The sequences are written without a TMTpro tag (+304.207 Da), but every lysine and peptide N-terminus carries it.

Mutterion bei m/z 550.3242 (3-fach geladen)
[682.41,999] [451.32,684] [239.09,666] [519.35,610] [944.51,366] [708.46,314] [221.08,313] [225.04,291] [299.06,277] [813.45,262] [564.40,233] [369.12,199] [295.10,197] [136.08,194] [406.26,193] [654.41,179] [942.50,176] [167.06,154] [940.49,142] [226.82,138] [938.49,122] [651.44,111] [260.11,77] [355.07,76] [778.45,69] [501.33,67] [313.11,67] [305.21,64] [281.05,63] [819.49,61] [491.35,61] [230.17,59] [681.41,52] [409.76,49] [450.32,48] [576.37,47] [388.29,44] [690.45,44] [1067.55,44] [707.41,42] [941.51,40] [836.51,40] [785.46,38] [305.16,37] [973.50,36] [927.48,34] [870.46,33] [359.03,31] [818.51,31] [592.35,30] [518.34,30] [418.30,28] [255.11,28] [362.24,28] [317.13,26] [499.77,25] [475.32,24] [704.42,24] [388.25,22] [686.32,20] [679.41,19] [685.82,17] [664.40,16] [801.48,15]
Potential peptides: {"TLYMQGSLK": "confident"}
Modifications: only the fixed ones
Elemental formula: C62[13C]14H127N13[15N]4O20S
Precursor mass error: -0.4 ppm
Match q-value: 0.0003
Peak assignments: imm(Y) (136.08), internal-MQ (260.11), tag ion (305.21), internal-MQG (317.13), b1 (406.26), y5-H2O++ (409.76), y1 (451.32), a2 (491.35), b2-H2O (501.33), b2 (519.35), y2 (564.40), y3 (651.44), a3 (654.41), b3-H2O (664.40), b3 (682.41), y4-H2O (690.45), y4 (708.46), a4 (785.46), b4 (813.45), y5-H2O (818.51), y5-NH3 (819.49), y5 (836.51), b5 (941.51), b7-H2O (1067.55)

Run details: For digestion, trypsin was used. The mass spectrometer was Orbitrap Fusion Lumos.